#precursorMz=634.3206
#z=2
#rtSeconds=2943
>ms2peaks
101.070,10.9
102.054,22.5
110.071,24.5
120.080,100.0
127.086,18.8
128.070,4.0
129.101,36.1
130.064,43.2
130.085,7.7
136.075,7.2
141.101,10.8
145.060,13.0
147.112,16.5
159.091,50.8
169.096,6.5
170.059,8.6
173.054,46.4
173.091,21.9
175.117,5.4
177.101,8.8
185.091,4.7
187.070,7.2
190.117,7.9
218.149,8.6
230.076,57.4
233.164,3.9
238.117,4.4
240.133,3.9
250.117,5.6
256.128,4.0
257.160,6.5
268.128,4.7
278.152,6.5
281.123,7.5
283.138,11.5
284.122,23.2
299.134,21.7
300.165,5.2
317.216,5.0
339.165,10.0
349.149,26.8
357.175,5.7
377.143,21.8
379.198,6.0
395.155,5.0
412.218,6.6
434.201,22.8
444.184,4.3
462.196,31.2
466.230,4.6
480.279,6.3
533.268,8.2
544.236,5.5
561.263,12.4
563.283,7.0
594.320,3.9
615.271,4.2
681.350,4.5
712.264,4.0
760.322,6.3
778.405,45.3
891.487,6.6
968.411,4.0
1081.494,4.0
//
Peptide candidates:
1. [Carbamyl]-EGFIPSNYVAK 0.99
Modifications: carbamylation on the N-terminus | Molecular formula: C58H86N14O18 | Theoretical neutral mass: 1266.6245 Da | Error: +1.7 ppm | Intensity explained: 56% | Measured neutral mass: 1266.627 Da
Ions assigned:
| m/z | ion |
|---|---|
| 147.112 | y1 |
| 218.149 | y2 |
| 317.216 | y3 |
| 480.279 | y4 |
| 594.320 | y5 |
| 681.350 | y6 |
| 778.405 | y7 |
| 891.487 | y8 |
| 173.054 | b1 |
| 230.076 | b2 |
| 377.143 | b3 |
| 129.101 | y1-H2O |
| 130.085 | y1-NH3 |
| 145.060 | a1 |
| 349.149 | a3 |
| 185.091 | int. PS |
| 281.123 | int. PSN-H2O |
| 299.134 | int. PSN |
| 412.218 | int. IPSN |
| 462.196 | int. PSNY |
| 561.263 | int. PSNYV |
| 102.054 | E immonium |
| 120.080 | F immonium |
| 136.075 | Y immonium |

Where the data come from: The sample derives from Homo sapiens. The sample: clinical group: histologically normal; time: adult; material: platelets; extract: basic reversed-phase peptide fractionation; method: basic reversed-phase fractionation, LTQ Orbitrap Velos; fraction: 07. The protease used was trypsin. The experiment used HCD for fragmentation.